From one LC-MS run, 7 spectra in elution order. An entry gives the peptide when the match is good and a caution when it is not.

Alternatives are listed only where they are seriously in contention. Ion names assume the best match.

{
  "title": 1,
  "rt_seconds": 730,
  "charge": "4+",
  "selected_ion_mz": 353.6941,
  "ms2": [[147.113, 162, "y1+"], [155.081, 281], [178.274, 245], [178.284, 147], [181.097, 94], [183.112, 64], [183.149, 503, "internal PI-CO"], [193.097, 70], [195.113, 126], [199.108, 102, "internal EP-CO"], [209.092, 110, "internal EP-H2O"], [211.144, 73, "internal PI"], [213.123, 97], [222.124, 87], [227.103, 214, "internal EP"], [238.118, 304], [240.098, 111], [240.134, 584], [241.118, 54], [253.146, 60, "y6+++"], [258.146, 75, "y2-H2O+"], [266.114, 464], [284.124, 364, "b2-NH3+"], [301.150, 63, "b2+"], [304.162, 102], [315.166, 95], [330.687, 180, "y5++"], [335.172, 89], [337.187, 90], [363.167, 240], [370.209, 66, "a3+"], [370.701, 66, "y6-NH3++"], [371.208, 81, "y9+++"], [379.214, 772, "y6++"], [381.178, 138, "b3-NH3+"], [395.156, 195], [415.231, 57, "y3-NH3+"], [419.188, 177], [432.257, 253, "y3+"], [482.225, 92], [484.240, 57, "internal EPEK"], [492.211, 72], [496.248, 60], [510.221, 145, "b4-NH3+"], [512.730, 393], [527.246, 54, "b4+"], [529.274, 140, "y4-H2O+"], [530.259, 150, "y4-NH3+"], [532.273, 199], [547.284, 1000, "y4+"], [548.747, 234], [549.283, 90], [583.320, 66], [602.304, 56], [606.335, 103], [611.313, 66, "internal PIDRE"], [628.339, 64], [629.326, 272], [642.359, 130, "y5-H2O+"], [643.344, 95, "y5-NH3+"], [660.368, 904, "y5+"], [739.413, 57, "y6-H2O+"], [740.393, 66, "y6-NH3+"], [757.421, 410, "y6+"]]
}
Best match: [Carbamyl]-KEPEKPIDREK
Confidence: 0.90

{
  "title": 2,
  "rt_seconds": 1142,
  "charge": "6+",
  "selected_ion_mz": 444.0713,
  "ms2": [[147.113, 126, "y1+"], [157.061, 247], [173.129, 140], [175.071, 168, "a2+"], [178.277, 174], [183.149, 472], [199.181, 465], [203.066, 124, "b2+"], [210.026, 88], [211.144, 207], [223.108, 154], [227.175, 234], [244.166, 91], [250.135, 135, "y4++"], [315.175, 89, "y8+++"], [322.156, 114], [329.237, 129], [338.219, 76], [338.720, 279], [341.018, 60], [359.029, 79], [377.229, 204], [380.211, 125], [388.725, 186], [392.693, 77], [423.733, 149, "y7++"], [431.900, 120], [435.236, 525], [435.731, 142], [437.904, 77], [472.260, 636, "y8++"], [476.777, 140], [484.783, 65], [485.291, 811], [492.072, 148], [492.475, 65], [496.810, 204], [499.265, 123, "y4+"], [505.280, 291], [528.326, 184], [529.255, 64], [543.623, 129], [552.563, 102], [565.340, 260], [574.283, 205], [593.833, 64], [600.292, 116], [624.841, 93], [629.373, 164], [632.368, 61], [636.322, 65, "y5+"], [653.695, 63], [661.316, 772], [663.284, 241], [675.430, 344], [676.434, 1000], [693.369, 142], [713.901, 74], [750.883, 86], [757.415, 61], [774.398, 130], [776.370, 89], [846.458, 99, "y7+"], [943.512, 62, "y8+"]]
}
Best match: SDSYGGRHHRLALHKPPLHHQSK with an M+1 precursor
Confidence: 0.90

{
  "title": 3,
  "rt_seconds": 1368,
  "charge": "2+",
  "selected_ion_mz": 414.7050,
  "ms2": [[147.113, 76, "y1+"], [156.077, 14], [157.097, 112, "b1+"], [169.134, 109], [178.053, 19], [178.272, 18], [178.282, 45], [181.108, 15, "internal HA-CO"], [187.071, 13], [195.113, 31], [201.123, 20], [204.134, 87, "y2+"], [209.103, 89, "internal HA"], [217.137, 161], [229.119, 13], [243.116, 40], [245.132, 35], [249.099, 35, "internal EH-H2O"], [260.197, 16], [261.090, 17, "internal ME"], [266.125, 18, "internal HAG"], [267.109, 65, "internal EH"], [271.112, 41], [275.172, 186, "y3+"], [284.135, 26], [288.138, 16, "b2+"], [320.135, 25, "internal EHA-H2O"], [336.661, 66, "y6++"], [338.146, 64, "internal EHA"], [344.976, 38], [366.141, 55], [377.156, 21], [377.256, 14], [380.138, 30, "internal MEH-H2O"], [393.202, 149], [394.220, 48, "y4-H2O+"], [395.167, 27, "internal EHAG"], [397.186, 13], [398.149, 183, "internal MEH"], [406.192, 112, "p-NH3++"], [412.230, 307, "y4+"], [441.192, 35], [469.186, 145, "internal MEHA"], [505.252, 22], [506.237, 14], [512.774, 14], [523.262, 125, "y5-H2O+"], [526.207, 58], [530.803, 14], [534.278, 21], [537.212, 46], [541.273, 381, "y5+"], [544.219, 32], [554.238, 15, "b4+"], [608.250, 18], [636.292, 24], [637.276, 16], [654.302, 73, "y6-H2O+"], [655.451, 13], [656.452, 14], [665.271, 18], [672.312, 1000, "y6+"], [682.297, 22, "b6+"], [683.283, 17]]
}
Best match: [Carbamyl]-IMEHAGK
Confidence: 0.80

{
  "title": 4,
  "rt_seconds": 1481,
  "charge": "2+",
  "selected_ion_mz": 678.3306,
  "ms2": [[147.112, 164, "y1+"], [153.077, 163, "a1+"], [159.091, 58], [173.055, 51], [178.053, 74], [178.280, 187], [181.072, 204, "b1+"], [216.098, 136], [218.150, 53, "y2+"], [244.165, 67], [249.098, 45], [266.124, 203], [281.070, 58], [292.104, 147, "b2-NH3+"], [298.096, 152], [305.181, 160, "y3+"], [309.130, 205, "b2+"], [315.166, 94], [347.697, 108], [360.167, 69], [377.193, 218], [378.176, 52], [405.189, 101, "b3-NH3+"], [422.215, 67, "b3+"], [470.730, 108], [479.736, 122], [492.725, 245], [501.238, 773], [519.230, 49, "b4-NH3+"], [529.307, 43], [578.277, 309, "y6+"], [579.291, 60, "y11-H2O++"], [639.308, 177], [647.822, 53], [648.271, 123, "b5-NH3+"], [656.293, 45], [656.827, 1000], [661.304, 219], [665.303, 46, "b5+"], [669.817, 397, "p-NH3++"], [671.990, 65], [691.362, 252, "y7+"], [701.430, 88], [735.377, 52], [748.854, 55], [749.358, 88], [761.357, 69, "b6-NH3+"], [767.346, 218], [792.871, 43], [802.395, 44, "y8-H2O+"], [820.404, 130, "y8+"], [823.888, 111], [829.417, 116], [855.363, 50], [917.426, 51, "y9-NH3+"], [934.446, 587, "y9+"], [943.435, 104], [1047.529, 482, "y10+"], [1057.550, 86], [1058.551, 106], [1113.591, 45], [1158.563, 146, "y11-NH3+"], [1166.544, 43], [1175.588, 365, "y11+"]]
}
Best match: [Carbamyl]-HQLNELGSESAK
Confidence: 0.90

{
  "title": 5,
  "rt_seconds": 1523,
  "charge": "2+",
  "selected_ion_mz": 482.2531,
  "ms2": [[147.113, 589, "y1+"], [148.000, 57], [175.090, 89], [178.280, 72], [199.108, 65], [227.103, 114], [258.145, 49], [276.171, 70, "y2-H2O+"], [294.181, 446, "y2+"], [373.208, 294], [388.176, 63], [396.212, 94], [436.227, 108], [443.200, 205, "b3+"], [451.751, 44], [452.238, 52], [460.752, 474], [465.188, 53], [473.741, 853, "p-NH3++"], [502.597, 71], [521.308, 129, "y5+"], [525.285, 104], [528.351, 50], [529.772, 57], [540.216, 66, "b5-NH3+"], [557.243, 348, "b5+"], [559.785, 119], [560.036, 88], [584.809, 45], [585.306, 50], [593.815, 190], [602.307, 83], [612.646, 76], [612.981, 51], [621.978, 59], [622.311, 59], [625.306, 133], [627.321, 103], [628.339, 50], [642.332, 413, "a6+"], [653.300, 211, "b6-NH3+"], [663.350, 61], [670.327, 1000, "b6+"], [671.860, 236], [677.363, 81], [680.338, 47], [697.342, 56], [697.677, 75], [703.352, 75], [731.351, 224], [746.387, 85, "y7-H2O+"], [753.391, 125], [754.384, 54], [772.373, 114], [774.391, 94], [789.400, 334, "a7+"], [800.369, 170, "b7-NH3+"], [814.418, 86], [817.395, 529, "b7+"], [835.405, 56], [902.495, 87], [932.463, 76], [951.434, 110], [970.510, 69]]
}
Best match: [Carbamyl]-RQDGGLFK
Confidence: 0.85

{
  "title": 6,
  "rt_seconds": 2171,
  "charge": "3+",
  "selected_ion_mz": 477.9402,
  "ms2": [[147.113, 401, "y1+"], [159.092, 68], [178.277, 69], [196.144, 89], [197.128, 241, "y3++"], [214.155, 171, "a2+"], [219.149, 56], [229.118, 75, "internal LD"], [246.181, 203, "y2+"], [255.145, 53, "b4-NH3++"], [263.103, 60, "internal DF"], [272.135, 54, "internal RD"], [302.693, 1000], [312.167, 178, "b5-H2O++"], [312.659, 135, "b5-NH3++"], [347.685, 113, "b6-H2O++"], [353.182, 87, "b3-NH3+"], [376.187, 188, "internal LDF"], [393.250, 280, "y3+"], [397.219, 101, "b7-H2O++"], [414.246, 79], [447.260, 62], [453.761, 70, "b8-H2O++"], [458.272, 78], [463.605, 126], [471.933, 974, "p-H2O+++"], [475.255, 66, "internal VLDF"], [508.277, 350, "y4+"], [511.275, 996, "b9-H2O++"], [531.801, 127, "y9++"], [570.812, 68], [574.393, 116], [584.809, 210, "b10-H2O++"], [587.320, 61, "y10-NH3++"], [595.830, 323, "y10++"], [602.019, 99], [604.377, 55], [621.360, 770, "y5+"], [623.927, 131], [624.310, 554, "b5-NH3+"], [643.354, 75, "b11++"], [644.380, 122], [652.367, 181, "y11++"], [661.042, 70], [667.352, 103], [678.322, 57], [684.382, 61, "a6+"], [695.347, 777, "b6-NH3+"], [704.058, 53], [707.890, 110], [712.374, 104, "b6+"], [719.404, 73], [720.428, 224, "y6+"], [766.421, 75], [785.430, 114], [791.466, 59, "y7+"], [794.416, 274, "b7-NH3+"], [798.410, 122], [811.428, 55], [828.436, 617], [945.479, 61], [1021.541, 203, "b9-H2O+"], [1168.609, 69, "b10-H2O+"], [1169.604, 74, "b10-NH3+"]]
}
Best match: QIQRDAVLDFVK
Confidence: 0.90

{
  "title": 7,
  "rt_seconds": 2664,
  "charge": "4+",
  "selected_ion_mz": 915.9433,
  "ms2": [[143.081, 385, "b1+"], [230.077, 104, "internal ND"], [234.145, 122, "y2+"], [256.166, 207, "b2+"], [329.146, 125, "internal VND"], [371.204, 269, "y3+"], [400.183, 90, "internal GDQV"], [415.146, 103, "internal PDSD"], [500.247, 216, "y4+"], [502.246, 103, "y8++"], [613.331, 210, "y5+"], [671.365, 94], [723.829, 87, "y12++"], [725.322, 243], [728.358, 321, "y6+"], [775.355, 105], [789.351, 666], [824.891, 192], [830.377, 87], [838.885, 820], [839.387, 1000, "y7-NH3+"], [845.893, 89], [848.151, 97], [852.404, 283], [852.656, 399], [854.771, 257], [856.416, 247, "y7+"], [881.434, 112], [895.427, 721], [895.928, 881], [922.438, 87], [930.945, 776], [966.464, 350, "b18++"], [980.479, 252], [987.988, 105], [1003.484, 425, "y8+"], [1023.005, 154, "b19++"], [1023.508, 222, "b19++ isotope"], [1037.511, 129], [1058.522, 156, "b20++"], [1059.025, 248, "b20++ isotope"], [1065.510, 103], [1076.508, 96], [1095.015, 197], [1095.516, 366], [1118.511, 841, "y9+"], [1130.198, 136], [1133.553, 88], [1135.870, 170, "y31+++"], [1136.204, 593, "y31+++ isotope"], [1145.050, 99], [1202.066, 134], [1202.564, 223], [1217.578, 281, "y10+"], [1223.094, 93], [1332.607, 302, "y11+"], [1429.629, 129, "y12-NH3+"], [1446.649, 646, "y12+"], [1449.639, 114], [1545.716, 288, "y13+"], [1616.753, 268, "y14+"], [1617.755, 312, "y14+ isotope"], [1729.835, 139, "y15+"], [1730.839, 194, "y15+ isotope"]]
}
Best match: [Carbamyl]-VIPDSDAHRAGLQEGDQVLAVNDVDFQDIEHSK
Confidence: 0.85

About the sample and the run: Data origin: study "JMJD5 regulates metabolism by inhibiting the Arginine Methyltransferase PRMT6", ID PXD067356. Organisms in this study: Homo sapiens and Mus musculus. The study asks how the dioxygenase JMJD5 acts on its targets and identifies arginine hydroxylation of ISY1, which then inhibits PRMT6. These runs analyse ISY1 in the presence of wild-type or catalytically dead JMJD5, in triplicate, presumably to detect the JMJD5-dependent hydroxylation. Sample details: genotype: JMJD5 catalytically dead mutant. Digestion enzyme: trypsin. Precursors were fragmented using HCD; instrument: Orbitrap Fusion Lumos.